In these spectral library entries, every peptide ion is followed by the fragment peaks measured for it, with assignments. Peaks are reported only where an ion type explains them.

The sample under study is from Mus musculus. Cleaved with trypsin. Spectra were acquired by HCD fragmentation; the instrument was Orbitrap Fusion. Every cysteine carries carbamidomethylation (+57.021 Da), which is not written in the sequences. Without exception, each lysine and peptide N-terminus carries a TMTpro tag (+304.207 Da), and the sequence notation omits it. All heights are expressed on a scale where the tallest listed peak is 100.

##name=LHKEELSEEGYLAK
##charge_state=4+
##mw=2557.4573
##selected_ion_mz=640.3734
 Product m/z          int          Ion
--------------------------------------
     962.522           12       b11 2+
     880.991           74       b10 2+
     852.479           15        b9 2+
     787.958           21        b8 2+
     723.440           11        b7 2+
     679.920           33        b6 2+
     635.444           25           y3
     623.379           20        b5 2+
     587.663           31       b10 3+
     568.656           17        b9 3+
     525.643           12        b8 3+
     522.360           81           y2
     482.628           18        b7 3+
     453.616           15        b6 3+
     451.322          100           y1
     415.922           37        b5 3+
     372.907           20        b4 3+
     136.076           54        imm Y
Assignment confidence: 0.99

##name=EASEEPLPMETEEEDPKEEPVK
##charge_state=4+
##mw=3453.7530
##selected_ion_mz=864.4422
 Product m/z          int          Ion
--------------------------------------
    1434.884           13           y7
    1198.123           15       y15 2+
    1149.587           10       y14 2+
    1084.068           17       y13 2+
    1060.550           62           b7
    1032.552           16           a7
     947.465           22           b6
     904.505           17       y10 2+
     850.414          100           b5
     788.450           19 internal-PKEE
     775.461           20        y8 2+
     721.372           36           b4
     717.946           82        y7 2+
     647.443           51           y3
     592.331           12           b3
     505.297           12           b2
     451.322           58           y1
     434.258           15           b1
     362.139            9 internal-MET
     358.144           28 internal-PME
     305.216           18   intact tag
     229.101           21  internal-PM
     201.106           18 internal-PM-CO
     102.055            9        imm E
Assignment confidence: 0.99

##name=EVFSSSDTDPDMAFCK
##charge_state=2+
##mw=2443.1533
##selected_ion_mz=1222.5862
 Product m/z          int          Ion
--------------------------------------
    1388.665           16           y9
    1272.598           78           b9
    1172.585          100           y7
    1056.524           28           b7
     960.500           44           y5
     854.469           15           b5
     829.458           29           y4
     767.432           25           b4
     758.427           52           y3
     680.399           42           b3
     611.355           47           y2
     533.330           73           b2
     505.334           15           a2
     451.322           66           y1
     434.260           90           b1
     406.265           25           a1
     305.216           35   intact tag
     213.088           15  internal-DP
Assignment confidence: 0.99

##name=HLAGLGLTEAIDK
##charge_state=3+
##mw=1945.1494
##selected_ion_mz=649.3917
 Product m/z          int          Ion
--------------------------------------
     980.553           11           y6
     966.608            8           b7
     879.506           13           y5
     853.524           15           b6
     796.503           12           b5
     750.469           23           y4
     733.445            7       y4-NH3
     683.417           17           b4
     679.432           33           y3
     626.396           14           b3
     598.853            9        b9 2+
     566.349           51           y2
     555.358           16           b2
     534.332           14        b8 2+
     525.327           42    b8-H2O 2+
     483.808           15        b7 2+
     451.321           44           y1
     442.274           36           b1
     427.266          100        b6 2+
     398.755           25        b5 2+
     342.212           69        b4 2+
     313.701           14        b3 2+
     305.215           12   intact tag
     278.183            8        b2 2+
     231.098            9  internal-TE
Assignment confidence: 0.99